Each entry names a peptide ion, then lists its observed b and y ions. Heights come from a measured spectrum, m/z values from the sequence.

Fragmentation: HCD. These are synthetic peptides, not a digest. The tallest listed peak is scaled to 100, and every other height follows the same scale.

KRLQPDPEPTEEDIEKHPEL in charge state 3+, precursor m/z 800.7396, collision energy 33
- 261.145 = 4 (y2)
- 285.203 = 3 (b2)
- 312.203 = 3 (b5++)
- 358.197 = 43 (y3)
- 369.716 = 23 (b6++)
- 398.287 = 2 (b3)
- 418.243 = 8 (b7++)
- 482.764 = 15 (b8++)
- 495.256 = 14 (y4)
- 526.346 = 20 (b4)
- 531.291 = 3 (b9++)
- 555.277 = 2 (y9++)
- 581.814 = 3 (b10++)
- 619.799 = 2 (y10++)
- 623.351 = 6 (y5)
- 646.336 = 4 (b11++)
- 670.322 = 3 (y11++)
- 710.857 = 2 (b12++)
- 718.849 = 27 (y12++)
- 738.426 = 100 (b6)
- 752.394 = 9 (y6)
- 768.370 = 7 (b13++)
- 824.912 = 1 (b14++)
- 831.896 = 5 (y14++)
- 835.478 = 3 (b7)
- 865.478 = 4 (y7)
- 889.434 = 2 (b15++)
- 964.521 = 52 (b8)
- 980.505 = 7 (y8)
- 1022.011 = 1 (b17++)
- 1109.547 = 7 (y9)
- 1238.590 = 4 (y10)
- 1339.638 = 3 (y11)
- 1436.690 = 5 (y12)

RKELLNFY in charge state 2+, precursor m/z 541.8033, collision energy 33
- 182.081 = 39 (y1)
- 264.169 = 2 (b4++)
- 285.203 = 4 (b2)
- 320.711 = 6 (b5++)
- 329.150 = 52 (y2)
- 377.732 = 9 (b6++)
- 414.246 = 13 (b3)
- 443.193 = 2 (y3)
- 451.266 = 24 (b7++)
- 527.330 = 24 (b4)
- 640.414 = 51 (b5)
- 754.457 = 100 (b6)
- 901.525 = 18 (b7)

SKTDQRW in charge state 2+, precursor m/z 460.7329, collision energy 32
- 205.097 = 4 (y1)
- 216.134 = 27 (b2)
- 317.182 = 4 (b3)
- 358.688 = 3 (b6++)
- 361.198 = 3 (y2)
- 417.217 = 10 (y6++)
- 432.209 = 4 (b4)
- 489.257 = 78 (y3)
- 604.284 = 24 (y4)
- 705.331 = 100 (y5)